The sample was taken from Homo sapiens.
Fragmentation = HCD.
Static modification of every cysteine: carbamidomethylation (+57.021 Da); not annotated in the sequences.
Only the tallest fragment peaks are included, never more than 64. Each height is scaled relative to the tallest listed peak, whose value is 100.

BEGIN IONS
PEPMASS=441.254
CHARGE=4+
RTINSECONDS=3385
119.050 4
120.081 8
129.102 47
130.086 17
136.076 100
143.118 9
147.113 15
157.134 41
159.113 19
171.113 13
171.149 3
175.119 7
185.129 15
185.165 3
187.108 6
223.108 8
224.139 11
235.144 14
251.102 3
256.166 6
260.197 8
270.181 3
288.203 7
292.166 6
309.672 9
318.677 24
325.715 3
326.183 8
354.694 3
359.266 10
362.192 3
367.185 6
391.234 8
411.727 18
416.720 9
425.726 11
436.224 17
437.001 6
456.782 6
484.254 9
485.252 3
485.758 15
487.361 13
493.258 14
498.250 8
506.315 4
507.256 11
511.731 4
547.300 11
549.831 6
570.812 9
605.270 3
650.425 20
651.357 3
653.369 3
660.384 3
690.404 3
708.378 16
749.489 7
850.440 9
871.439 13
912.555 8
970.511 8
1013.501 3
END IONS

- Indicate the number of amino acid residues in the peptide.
  It contains 14 residues.

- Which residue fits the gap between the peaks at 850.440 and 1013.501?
  The peaks are 163.061 apart, matching tyrosine (Y) with residue mass 163.063.

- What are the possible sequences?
  RKESYSVYVYKVLK
Confidence in the match: 0.99

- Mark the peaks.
  129.10 [y1-H2O]; 130.09 [y1-NH3]; 136.08 [immonium Y]; 147.11 [y1]; 260.20 [y2]; 325.72 [y5²⁺]; 359.27 [y3]; 367.19 [b6-H2O²⁺]; 391.23 [internal VYK]; 416.72 [b7-H2O²⁺]; 425.73 [b7²⁺]; 437.00 [prec-NH3⁴⁺]; 456.78 [y7²⁺]; 484.25 [b4-NH3]; 487.36 [y4]; 498.25 [b8-H2O²⁺]; 506.32 [y8²⁺]; 507.26 [b8²⁺]; 549.83 [y9²⁺]; 650.43 [y5]; 749.49 [y6]; 850.44 [b7]; 912.56 [y7]; 1013.50 [b8]

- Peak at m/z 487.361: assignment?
  That's y4 at m/z 487.361, in other words the last 4 residues (KVLK), charge 1+.

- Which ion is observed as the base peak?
  Peak at m/z 136.076, assigned immonium Y: the immonium ion of tyrosine.

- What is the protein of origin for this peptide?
  Histone H2B type 1-D (H2BC5, P58876), residues 34 to 47; number of other genes with the same peptide: 8.

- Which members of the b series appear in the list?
  b7 and b8.